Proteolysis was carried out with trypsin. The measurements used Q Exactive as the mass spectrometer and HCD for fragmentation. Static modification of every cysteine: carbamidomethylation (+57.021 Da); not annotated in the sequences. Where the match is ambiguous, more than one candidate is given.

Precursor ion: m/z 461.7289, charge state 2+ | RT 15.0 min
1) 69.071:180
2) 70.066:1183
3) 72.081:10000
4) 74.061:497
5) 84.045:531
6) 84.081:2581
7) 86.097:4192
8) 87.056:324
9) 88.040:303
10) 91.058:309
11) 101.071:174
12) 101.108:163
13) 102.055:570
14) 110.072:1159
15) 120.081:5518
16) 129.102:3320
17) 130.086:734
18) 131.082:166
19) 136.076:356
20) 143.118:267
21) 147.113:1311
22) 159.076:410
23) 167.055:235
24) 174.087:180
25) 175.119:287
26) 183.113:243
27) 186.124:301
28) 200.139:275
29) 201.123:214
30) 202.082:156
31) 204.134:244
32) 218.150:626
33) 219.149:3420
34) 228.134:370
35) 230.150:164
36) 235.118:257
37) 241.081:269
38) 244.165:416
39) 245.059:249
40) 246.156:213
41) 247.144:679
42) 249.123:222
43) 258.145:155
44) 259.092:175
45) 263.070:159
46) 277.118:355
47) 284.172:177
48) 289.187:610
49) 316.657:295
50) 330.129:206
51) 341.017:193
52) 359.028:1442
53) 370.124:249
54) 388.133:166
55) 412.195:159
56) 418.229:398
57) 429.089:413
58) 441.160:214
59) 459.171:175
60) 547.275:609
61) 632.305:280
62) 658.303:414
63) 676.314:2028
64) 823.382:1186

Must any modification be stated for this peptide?
No.

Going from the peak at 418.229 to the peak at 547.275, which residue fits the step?
The spacing of 129.046 matches glutamate (E), whose residue mass is 129.043.

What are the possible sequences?
VFEEEAAK - 99%

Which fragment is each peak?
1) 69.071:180 [none]
2) 70.066:1183 [none]
3) 72.081:10000 [imm V]
4) 74.061:497 [none]
5) 84.045:531 [imm E-H2O]
6) 84.081:2581 [imm K-NH3]
7) 86.097:4192 [none]
8) 87.056:324 [none]
9) 88.040:303 [none]
10) 91.058:309 [none]
11) 101.071:174 [none]
12) 101.108:163 [imm K]
13) 102.055:570 [imm E]
14) 110.072:1159 [none]
15) 120.081:5518 [imm F]
16) 129.102:3320 [y1-H2O]
17) 130.086:734 [y1-NH3]
18) 131.082:166 [none]
19) 136.076:356 [none]
20) 143.118:267 [none]
21) 147.113:1311 [y1]
22) 159.076:410 [none]
23) 167.055:235 [none]
24) 174.087:180 [none]
25) 175.119:287 [none]
26) 183.113:243 [none]
27) 186.124:301 [none]
28) 200.139:275 [y2-H2O]
29) 201.123:214 [y2-NH3]
30) 202.082:156 [none]
31) 204.134:244 [none]
32) 218.150:626 [y2]
33) 219.149:3420 [a2]
34) 228.134:370 [none]
35) 230.150:164 [none]
36) 235.118:257 [none]
37) 241.081:269 [internal EE-H2O]
38) 244.165:416 [none]
39) 245.059:249 [none]
40) 246.156:213 [none]
41) 247.144:679 [b2]
42) 249.123:222 [internal FE-CO]
43) 258.145:155 [none]
44) 259.092:175 [internal EE]
45) 263.070:159 [none]
46) 277.118:355 [internal FE]
47) 284.172:177 [none]
48) 289.187:610 [y3]
49) 316.657:295 [none]
50) 330.129:206 [internal EEA]
51) 341.017:193 [none]
52) 359.028:1442 [none]
53) 370.124:249 [internal EEE-H2O]
54) 388.133:166 [internal EEE]
55) 412.195:159 [y7++]
56) 418.229:398 [y4]
57) 429.089:413 [none]
58) 441.160:214 [none]
59) 459.171:175 [internal EEEA]
60) 547.275:609 [y5]
61) 632.305:280 [none]
62) 658.303:414 [y6-H2O]
63) 676.314:2028 [y6]
64) 823.382:1186 [y7]

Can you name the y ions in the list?
y1, y2, y3, y4, y5, y6 and y7.

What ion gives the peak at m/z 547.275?
m/z 547.275 corresponds to y5, i.e. the last 5 residues (EEAAK), charge 1+.

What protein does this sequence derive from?
GMP synthase [glutamine-hydrolyzing] (guaA, F4LX51, Tepidanaerobacter acetatoxydans), residues 307 to 314.

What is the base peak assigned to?
m/z 72.081 is labelled imm V, which refers to the immonium ion of valine.